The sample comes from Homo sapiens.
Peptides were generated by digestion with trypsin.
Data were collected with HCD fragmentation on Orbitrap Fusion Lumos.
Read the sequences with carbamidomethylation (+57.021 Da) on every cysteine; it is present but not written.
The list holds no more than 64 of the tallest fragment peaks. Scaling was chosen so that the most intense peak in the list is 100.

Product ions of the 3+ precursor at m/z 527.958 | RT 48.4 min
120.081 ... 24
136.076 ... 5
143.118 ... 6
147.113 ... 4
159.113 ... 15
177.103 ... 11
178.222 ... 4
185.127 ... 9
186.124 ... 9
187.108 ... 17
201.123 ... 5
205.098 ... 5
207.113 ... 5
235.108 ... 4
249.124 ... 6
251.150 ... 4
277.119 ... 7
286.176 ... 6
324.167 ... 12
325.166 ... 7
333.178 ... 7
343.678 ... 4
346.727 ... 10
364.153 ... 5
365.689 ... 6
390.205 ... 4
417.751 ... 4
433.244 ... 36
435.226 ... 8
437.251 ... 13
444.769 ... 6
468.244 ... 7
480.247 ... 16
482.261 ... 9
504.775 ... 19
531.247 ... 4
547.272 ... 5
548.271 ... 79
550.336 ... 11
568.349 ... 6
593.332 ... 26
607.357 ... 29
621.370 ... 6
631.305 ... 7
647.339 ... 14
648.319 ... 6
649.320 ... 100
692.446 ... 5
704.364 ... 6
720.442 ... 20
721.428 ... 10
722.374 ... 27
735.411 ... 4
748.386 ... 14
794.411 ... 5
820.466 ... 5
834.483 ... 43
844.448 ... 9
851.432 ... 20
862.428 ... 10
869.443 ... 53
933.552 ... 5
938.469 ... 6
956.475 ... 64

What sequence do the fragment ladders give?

For the precursor at m/z 527.958 in charge state 3+, the neutral mass is 1580.852 Da.

The y-ion series, read from the C-terminus, with a start of 19.018 (water plus a proton):
y1 185.127: +166.109 = R(+10.01)
y2 286.176: +101.049 = T
y3 433.244: +147.068 = F
y4 548.271: +115.027 = D
y5 649.320: +101.049 = T
y6 748.386: +99.066 = V
y7 862.428: +114.042 = N
Between the last y ion and the whole peptide (MH+): 719.43 = an unassigned stretch

The b ions, taken from the N-terminus, build up from a proton (1.007):
b2 187.108: +186.101 = tentatively S + V, order unknown
b3 324.167: +137.059 = H
b4 437.251: +113.084 = L/I
b5 550.336: +113.085 = L/I
b6 607.357: +57.021 = G
b7 720.442: +113.085 = L/I
b8 834.483: +114.041 = N
b9 933.552: +99.069 = V

Reading, N- to C-terminus: [gap 186.101]HLLGLNVTDFTR[+10.0083] (unresolved stretches are given as masses). L = Leu or Ile.

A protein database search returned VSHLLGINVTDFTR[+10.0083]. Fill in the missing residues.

VS weighs 186.100, for the gap of 186.101.
Calculated mass 1580.855 Da; observed 1580.852 Da.

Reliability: high
Peaks accounted for:
* 185.127 = y1+
* 286.176 = y2+
* 433.244 = y3+
* 548.271 = y4+
* 649.320 = y5+
* 325.166 = y5++
* 748.386 = y6+
* 862.428 = y7+
* 187.108 = b2+
* 324.167 = b3+
* 437.251 = b4+
* 550.336 = b5+
* 607.357 = b6+
* 720.442 = b7+
* 834.483 = b8+
* 933.552 = b9+
* 531.247 = y4-NH3+
* 631.305 = y5-H2O+
* 365.689 = y6-H2O++
* 159.113 = a2+
* 692.446 = a7+
* 201.123 = int VT
* 249.124 = int FT
* 251.150 = int HL
* 364.153 = int TDF
* 120.081 = imm. F